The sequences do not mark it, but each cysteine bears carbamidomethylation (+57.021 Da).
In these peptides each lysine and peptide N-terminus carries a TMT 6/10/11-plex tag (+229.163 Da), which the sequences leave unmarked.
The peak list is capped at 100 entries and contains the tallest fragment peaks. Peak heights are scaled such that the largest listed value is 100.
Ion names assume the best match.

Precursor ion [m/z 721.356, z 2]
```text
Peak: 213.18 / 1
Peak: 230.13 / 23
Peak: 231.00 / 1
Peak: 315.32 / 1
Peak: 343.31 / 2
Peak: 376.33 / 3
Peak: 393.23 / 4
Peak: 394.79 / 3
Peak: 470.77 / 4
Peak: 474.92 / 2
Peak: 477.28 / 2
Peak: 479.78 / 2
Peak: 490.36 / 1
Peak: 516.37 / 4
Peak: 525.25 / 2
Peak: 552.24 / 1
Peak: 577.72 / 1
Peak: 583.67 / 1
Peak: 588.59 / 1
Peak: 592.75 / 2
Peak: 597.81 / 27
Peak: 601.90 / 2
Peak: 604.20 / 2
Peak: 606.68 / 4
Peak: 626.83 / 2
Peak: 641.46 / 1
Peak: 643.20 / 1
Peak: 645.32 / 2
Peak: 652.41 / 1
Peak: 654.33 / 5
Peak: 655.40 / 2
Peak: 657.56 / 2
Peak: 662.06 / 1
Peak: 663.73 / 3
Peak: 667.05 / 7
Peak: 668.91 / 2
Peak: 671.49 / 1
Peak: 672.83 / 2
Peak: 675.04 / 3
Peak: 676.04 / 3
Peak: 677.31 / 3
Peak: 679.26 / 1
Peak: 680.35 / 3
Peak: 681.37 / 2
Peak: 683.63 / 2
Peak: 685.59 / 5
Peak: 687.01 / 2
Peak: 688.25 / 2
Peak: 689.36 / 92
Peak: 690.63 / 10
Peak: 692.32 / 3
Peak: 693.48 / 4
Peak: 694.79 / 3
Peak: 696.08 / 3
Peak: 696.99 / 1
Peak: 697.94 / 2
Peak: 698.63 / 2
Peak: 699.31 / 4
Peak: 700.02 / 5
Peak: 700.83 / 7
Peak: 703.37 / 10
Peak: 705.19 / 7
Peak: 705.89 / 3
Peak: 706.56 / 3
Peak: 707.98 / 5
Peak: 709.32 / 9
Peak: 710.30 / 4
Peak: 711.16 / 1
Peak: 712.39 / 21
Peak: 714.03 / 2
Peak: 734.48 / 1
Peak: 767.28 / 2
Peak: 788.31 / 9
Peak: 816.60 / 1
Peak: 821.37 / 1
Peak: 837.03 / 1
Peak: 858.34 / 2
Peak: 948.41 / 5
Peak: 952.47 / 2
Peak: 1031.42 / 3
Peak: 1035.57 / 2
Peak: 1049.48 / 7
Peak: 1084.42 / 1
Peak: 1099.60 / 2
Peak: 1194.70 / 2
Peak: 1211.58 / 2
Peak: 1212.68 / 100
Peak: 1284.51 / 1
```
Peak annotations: 230.13 -> y2 +PN | 393.23 -> y3 +Y | 654.33 -> y5 +CT | 767.28 -> y6 +L | 788.31 -> b5 | 948.41 -> b6 +C | 1049.48 -> b7 +T | 1212.68 -> b8 +Y | 657.56 -> b4-H2O | 1031.42 -> b7-H2O | 712.39 -> prec-H2O 2+ | 655.40 -> y5 isotope
Best candidate: QVM(ox)ALCTYPN
P(correct): 99%
Alternatives: n/a
Theoretical neutral mass: 1440.6944 Da
Bond coverage: 5 of 9
From protein: Alanine aminotransferase 2 (Gpt2, Q8BGT5)
Species: Mus musculus
Order not fixed by the main ion series: Q1-A4, P9-N10

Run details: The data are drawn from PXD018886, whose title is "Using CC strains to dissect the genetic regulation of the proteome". The analysed material came from Mus musculus. Experimental condition: material: liver; strain: Collaborative Cross inbred strains (mixed); mixed: 10 Collaborative Cross mice of both sexes plus pooled reference channel. Proteins were digested with trypsin. Fragmentation was carried out by CID, with Orbitrap Fusion Lumos as the instrument. Fragment tolerance: 0.5 m/z.